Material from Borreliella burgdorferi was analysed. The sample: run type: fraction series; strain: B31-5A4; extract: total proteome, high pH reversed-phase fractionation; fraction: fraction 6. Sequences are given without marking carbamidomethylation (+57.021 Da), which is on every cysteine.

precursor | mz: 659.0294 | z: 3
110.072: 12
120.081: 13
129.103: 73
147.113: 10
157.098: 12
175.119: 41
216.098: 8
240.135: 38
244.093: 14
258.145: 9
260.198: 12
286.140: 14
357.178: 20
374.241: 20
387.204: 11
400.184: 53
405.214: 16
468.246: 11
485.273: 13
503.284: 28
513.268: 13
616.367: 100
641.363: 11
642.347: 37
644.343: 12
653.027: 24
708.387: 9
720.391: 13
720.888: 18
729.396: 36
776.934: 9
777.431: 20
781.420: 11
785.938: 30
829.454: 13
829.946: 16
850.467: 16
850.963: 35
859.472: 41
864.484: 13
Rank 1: (ac)-KSLNSNFISINVIENIK
ID confidence: 99%
Chemical formula: C88H147N23O28; Calculated monoisotopic mass: 1974.0786 Da; Precursor error: -6.2 ppm; Observed mass: 1974.066 Da; Residues whose order the peaks leave open: K1-S2, L3-N4, S5-V12
Assignments: 120.081 = immonium F; 129.103 = y1-H2O; 147.113 = y1; 216.098 = EN-CO internal; 240.135 = b2-H2O; 244.093 = EN internal; 258.145 = b2; 260.198 = y2; 357.178 = IEN internal; 374.241 = y3; 468.246 = b4-NH3; 485.273 = b4; 503.284 = y4; 616.367 = y5; 653.027 = prec-H2O+++; 850.467 = y15-H2O++; 850.963 = y15-NH3++; 859.472 = y15++